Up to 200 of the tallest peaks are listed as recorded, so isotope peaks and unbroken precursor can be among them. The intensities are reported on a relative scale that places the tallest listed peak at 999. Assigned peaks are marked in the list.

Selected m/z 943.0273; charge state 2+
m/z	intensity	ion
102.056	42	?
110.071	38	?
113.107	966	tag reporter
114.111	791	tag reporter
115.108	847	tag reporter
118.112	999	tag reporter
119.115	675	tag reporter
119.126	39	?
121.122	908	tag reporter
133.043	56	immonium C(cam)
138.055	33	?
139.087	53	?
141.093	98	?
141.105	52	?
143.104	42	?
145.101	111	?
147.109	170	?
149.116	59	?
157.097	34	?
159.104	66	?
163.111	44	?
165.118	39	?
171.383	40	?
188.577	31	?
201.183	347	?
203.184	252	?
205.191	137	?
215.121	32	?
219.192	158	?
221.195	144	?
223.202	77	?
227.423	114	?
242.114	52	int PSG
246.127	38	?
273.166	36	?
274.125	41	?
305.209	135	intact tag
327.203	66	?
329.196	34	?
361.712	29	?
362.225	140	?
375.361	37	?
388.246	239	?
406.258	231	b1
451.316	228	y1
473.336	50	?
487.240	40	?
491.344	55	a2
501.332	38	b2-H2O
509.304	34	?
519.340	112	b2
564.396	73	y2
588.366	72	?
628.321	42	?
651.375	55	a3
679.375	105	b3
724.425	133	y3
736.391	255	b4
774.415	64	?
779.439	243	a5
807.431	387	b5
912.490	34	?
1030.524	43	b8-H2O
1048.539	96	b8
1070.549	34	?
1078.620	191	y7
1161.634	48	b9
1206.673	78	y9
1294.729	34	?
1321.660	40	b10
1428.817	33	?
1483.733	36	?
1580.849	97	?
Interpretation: [iTRAQ8plex]-TLC[Carbamidomethyl]GAPSGIC[Carbamidomethyl]LK[iTRAQ8plex] - confident, 99%
Modified residues: an iTRAQ 8-plex tag on the N-terminus, carbamidomethylation on C3, carbamidomethylation on C10 and an iTRAQ 8-plex tag on K12; Calculated mass: 1884.0422 Da; Bond coverage: 9 of 11; Observed mass: 1884.040 Da

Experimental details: Sample organism: Capra hircus. The sample: strain: Anhui white goat; material: ovary; itraq mix: prepubertal and pubertal ovaries. Protein cleavage by trypsin. Tandem mass spectra were obtained on Q Exactive HF.